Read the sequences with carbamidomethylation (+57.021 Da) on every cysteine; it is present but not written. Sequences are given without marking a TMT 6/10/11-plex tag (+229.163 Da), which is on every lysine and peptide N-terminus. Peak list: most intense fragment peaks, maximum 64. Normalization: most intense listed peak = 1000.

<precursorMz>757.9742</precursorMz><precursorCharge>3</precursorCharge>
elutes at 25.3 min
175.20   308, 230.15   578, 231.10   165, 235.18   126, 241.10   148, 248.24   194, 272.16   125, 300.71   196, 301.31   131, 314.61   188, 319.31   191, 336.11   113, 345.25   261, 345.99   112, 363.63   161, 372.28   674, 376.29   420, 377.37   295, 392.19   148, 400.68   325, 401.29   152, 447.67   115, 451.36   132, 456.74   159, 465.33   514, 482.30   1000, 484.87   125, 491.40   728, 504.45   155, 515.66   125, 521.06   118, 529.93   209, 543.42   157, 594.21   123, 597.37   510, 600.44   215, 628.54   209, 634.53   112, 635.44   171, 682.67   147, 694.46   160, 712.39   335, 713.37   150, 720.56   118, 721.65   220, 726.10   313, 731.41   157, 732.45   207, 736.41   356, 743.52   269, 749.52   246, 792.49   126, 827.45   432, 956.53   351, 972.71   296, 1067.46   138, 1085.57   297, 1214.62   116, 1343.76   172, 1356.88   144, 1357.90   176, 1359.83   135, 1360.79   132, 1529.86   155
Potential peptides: {"FNHDGEEEEEDDDYGSR": "99%"}
PTMs: only the fixed ones | Elemental formula: C90[13C]4H131N24[15N]O41 | Precursor mass error: -1.4 ppm | Matched intensity: 48% | Protein: Zinc finger CCCH domain-containing protein 14 (ZC3H14, Q6PJT7) | Organism: Homo sapiens | Residues whose order the peaks leave open: F1-N2, G15-S16
Annotated peaks:
175.20	y1+
301.31	y3-H2O+
319.31	y3+
372.28	b4++
400.68	b5++
465.33	b6++ or y4-NH3+
482.30	y4+
491.40	b2+
529.93	b7++
543.42	y9++
597.37	y5+
600.44	a3+
628.54	b3+
694.46	y6-H2O+
712.39	y6+
713.37	y6+ isotope
743.52	b4+
827.45	y7+
956.53	y8+
1085.57	y9+
1214.62	y10+

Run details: Source organism: Homo sapiens. enzyme=trypsin. The spectra come from Orbitrap Fusion, and fragmentation was by HCD. Fragment tolerance: 0.5 m/z.